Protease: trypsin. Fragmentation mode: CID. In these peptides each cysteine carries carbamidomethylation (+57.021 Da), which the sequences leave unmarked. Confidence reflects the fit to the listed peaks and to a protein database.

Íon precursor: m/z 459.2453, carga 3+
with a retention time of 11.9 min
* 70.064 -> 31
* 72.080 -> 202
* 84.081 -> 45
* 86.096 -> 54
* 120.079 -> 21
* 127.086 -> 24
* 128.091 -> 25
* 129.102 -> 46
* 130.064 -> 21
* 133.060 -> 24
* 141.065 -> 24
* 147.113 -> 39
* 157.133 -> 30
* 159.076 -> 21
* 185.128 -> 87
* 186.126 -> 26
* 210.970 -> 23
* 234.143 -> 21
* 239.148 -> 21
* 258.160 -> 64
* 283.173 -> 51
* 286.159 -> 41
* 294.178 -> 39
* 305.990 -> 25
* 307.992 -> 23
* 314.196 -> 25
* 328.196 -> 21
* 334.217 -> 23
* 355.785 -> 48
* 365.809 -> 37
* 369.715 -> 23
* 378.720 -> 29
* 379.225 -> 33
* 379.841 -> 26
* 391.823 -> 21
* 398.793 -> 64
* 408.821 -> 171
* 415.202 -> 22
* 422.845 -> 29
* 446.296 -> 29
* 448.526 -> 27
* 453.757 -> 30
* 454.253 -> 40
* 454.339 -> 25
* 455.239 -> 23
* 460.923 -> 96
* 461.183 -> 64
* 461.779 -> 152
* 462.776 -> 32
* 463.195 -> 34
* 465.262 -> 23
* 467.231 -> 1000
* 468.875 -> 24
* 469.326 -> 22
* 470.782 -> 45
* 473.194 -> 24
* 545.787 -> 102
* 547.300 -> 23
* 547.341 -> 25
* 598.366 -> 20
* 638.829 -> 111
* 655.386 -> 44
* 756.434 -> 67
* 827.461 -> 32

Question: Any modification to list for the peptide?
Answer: Negative.

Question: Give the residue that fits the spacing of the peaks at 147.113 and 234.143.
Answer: Here the gap is 87.030, a match for serine (S) with its residue mass of 87.032.

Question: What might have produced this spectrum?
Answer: VWGKNDETLVSK
Confidence: 99%
Alternative assignments: none

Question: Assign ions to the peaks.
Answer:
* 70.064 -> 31 [?]
* 72.080 -> 202 [Imm-V]
* 84.081 -> 45 [Imm-K-NH3]
* 86.096 -> 54 [Imm-L/I]
* 120.079 -> 21 [?]
* 127.086 -> 24 [?]
* 128.091 -> 25 [?]
* 129.102 -> 46 [y1-H2O]
* 130.064 -> 21 [?]
* 133.060 -> 24 [?]
* 141.065 -> 24 [?]
* 147.113 -> 39 [y1]
* 157.133 -> 30 [?]
* 159.076 -> 21 [?]
* 185.128 -> 87 [?]
* 186.126 -> 26 [?]
* 210.970 -> 23 [?]
* 234.143 -> 21 [y2]
* 239.148 -> 21 [?]
* 258.160 -> 64 [a2]
* 283.173 -> 51 [?]
* 286.159 -> 41 [b2]
* 294.178 -> 39 [?]
* 305.990 -> 25 [?]
* 307.992 -> 23 [?]
* 314.196 -> 25 [?]
* 328.196 -> 21 [?]
* 334.217 -> 23 [?]
* 355.785 -> 48 [?]
* 365.809 -> 37 [?]
* 369.715 -> 23 [?]
* 378.720 -> 29 [?]
* 379.225 -> 33 [?]
* 379.841 -> 26 [?]
* 391.823 -> 21 [?]
* 398.793 -> 64 [?]
* 408.821 -> 171 [?]
* 415.202 -> 22 [b7²⁺]
* 422.845 -> 29 [?]
* 446.296 -> 29 [y4]
* 448.526 -> 27 [?]
* 453.757 -> 30 [?]
* 454.253 -> 40 [?]
* 454.339 -> 25 [?]
* 455.239 -> 23 [?]
* 460.923 -> 96 [?]
* 461.183 -> 64 [?]
* 461.779 -> 152 [?]
* 462.776 -> 32 [?]
* 463.195 -> 34 [?]
* 465.262 -> 23 [?]
* 467.231 -> 1000 [?]
* 468.875 -> 24 [?]
* 469.326 -> 22 [?]
* 470.782 -> 45 [?]
* 473.194 -> 24 [?]
* 545.787 -> 102 [y10²⁺]
* 547.300 -> 23 [?]
* 547.341 -> 25 [y5]
* 598.366 -> 20 [?]
* 638.829 -> 111 [y11²⁺]
* 655.386 -> 44 [?]
* 756.434 -> 67 [?]
* 827.461 -> 32 [?]

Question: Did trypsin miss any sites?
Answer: Yes: after K4 (1 in all).